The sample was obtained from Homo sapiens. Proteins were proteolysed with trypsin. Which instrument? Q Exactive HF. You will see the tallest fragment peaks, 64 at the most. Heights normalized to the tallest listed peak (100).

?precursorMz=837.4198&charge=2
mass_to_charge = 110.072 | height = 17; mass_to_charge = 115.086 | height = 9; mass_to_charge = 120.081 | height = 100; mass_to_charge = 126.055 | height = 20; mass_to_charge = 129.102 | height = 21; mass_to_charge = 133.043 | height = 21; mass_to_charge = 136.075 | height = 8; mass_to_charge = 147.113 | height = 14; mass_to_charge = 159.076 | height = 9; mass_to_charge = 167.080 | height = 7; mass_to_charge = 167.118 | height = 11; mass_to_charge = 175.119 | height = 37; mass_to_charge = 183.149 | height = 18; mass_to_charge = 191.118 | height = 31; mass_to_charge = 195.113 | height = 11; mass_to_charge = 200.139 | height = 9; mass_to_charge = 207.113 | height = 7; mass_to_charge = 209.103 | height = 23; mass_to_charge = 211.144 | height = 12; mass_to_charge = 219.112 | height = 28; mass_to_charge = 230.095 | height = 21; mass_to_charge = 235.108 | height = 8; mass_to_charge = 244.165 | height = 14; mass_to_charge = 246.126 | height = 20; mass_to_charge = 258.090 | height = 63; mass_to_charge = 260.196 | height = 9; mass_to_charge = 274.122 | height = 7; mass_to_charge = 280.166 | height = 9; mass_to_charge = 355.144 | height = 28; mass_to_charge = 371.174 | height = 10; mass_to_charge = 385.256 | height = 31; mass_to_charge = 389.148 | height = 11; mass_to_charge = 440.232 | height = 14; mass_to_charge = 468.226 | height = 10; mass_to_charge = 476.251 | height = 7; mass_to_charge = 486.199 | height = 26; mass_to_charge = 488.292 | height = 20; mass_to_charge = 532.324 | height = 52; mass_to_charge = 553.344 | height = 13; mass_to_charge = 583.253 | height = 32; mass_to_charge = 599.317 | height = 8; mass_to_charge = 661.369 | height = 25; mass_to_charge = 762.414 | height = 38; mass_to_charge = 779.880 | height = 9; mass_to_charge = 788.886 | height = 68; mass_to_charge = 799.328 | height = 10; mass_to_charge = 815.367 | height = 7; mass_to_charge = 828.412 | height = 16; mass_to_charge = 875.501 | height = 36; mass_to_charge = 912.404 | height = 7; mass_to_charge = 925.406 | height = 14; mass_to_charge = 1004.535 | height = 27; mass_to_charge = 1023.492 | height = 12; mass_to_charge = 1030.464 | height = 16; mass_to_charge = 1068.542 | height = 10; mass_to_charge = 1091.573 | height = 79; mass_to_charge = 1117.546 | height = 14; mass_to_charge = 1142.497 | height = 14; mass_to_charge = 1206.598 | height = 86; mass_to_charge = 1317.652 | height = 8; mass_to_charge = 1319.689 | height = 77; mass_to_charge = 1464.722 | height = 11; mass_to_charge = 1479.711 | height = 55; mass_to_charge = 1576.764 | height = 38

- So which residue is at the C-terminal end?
  Arginine, R.

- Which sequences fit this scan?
  PPC(cam)LDSELTEFPLR
Estimated probability: 90%

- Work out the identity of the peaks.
  175.12 -> y1, 385.26 -> y3, 532.32 -> y4, 661.37 -> y5, 762.41 -> y6, 875.50 -> y7, 1004.54 -> y8, 1091.57 -> y9, 1206.60 -> y10, 1319.69 -> y11, 1479.71 -> y12, 1576.76 -> y13, 788.89 -> y13^2, 195.11 -> b2, 355.14 -> b3, 468.23 -> b4, 583.25 -> b5, 799.33 -> b7, 912.40 -> b8, 1142.50 -> b10, 779.88 -> y13-H2O^2, 167.12 -> a2, 440.23 -> a4, 828.41 -> p-H2O^2, 183.15 -> int. PL-CO, 211.14 -> int. PL, 230.10 -> int. PC(cam)-CO, 246.13 -> int. C(cam)L-CO, 258.09 -> int. PC(cam), 274.12 -> int. C(cam)L, 371.17 -> int. PC(cam)L, 389.15 -> int. C(cam)LD, 486.20 -> int. PC(cam)LD, 120.08 -> imm. F, 133.04 -> imm. C(cam)

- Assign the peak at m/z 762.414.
  m/z 762.414 is identified as y6, representing the last 6 residues (TEFPLR), charge 1+.

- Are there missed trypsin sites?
  No.